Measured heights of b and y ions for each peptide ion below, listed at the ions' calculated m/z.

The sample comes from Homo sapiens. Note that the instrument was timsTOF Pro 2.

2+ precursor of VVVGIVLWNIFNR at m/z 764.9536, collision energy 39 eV
289.162: 0.48 y2
355.234: 0.74 b4
436.230: 0.97 y3
468.318: 0.83 b5
549.314: 0.97 y4
567.386: 0.53 b6
663.357: 1.00 y5
680.471: 0.91 b7
849.437: 0.69 y6
962.521: 0.26 y7
1061.589: 0.74 y8
1174.673: 0.43 y9
1231.695: 0.95 y10
1330.763: 0.19 y11

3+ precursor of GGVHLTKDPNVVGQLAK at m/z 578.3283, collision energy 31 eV
331.234: 1.00 y3
351.178: 0.64 b4
404.719: 0.14 b8^2
453.246: 0.41 b9^2
463.277: 0.28 y9^2
464.262: 0.48 b5
510.267: 0.84 b10^2
516.314: 0.56 y5
559.801: 0.51 b11^2
565.309: 0.62 b6
615.382: 0.47 y6
635.362: 0.33 y12^2
693.404: 0.11 b7
701.875: 0.24 b14^2
714.451: 0.64 y7
758.418: 0.44 b15^2
808.431: 0.25 b8
828.494: 0.30 y8
905.484: 0.28 b9
925.547: 0.47 y9

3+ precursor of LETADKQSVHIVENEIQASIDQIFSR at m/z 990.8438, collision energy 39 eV
409.219: 0.67 y3
522.303: 0.28 y4
555.283: 0.90 b10^2
582.804: 0.27 y10^2
611.825: 0.36 b11^2
650.362: 0.87 y5
661.359: 0.57 b12^2
725.880: 0.47 b13^2
765.389: 0.34 y6
847.423: 0.67 b15^2
903.965: 1.00 b16^2
965.505: 0.12 y8
967.995: 0.42 b17^2
972.500: 0.12 b9
1000.016: 0.77 y17^2
1003.513: 0.69 b18^2
1036.542: 0.47 y9
1047.029: 0.70 b19^2
1093.066: 0.52 y19^2
1103.571: 0.16 b20^2
1109.559: 0.31 b10
1157.095: 0.63 y20^2
1164.601: 0.12 y10
1221.143: 0.24 y21^2
1222.643: 0.42 b11
1225.114: 0.27 b22^2
1277.685: 0.13 y11
1278.656: 0.14 y22^2
1281.656: 0.12 b23^2
1355.190: 0.12 b24^2
1649.813: 0.12 y14

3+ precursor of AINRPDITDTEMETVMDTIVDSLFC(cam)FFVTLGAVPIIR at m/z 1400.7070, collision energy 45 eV
288.203: 0.30 y2
498.340: 1.00 y4
597.408: 0.66 y5
668.445: 0.56 y6
725.467: 0.31 y7
838.551: 0.58 y8
1185.735: 0.16 y11
1224.567: 0.12 b22^2
1281.109: 0.56 b23^2
1434.659: 0.14 b25^2
1581.727: 0.26 b27^2
1631.261: 0.14 b28^2
1681.785: 0.27 b29^2
1686.800: 0.30 b15

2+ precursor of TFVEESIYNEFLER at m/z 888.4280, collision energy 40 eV
249.123: 0.19 b2
304.162: 0.37 y2
348.192: 0.20 b3
417.246: 0.20 y3
477.234: 0.44 b4
564.314: 0.46 y4
606.277: 0.25 b5
693.309: 0.35 b6
693.357: 0.33 y5
806.393: 0.11 b7
807.400: 0.38 y6
969.456: 0.08 b8
970.463: 0.50 y7
1083.499: 0.26 b9
1083.547: 1.00 y8
1170.579: 0.28 y9
1212.542: 0.14 b10
1299.622: 0.42 y10
1428.664: 0.41 y11
1527.733: 0.20 y12

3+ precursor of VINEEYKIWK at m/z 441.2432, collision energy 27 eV
333.192: 0.71 y2
446.276: 1.00 y3
456.245: 0.32 b4
498.263: 0.32 y7^2
555.285: 0.92 y8^2
574.371: 0.41 y4
588.308: 0.54 b9^2
611.827: 0.22 y9^2
737.434: 0.83 y5
866.477: 0.84 y6
995.520: 0.46 y7
1109.563: 0.76 y8

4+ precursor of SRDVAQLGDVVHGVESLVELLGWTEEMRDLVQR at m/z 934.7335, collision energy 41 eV
244.140: 0.22 b2
385.711: 0.10 b7^2
458.236: 0.10 b4
471.736: 0.43 b9^2
515.330: 0.68 y4
521.270: 0.45 b10^2
523.774: 0.23 y8^2
529.273: 0.58 b5
570.804: 0.46 b11^2
639.333: 0.43 b12^2
657.331: 0.47 b6
667.844: 0.42 b13^2
717.378: 0.10 b14^2
760.370: 0.30 y12^2
770.416: 0.48 b7
781.900: 0.11 b15^2
825.416: 0.19 b16^2
827.437: 0.40 b8
873.454: 0.13 y14^2
931.492: 1.00 b18^2
937.975: 0.31 y15^2
942.464: 0.19 b9
987.509: 0.34 y16^2
996.013: 0.10 b19^2
1041.532: 0.34 b10
1046.541: 0.10 y8
1052.555: 0.21 b20^2
1087.567: 0.19 y18^2
1140.601: 0.19 b11
1152.089: 0.67 y19^2
1201.623: 0.84 y20^2
1230.134: 0.74 y21^2
1230.648: 0.09 b23^2
1281.172: 0.12 b24^2
1298.663: 0.57 y22^2
1433.750: 0.10 b14

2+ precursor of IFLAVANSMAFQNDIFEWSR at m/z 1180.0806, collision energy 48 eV
262.151: 0.28 y2
374.244: 1.00 b3
577.273: 0.28 y4
615.386: 0.56 b6
724.341: 0.28 y5
837.425: 0.54 y6
1018.539: 0.90 b10
1165.607: 1.00 b11
1341.622: 0.31 y10
1543.700: 0.69 y12

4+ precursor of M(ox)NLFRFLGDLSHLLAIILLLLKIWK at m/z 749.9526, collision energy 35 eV
333.192: 0.31 y2
344.231: 0.24 y5^2
400.773: 1.00 y6^2
457.315: 0.51 y7^2
469.749: 0.14 b7^2
513.857: 0.12 y8^2
574.371: 0.60 y4
662.460: 0.24 y11^2
678.339: 0.34 b5
687.455: 0.63 y5
724.361: 0.67 b12^2
800.539: 0.16 y6
837.445: 0.49 b14^2
844.073: 0.54 y14^2
872.964: 0.51 b15^2
887.589: 0.26 y15^2
913.623: 0.13 y7
929.506: 0.60 b16^2
938.492: 0.11 b7
986.048: 0.46 b17^2
1026.707: 0.22 y8
1042.590: 0.42 b18^2
1099.132: 0.30 b19^2
1310.656: 0.29 b11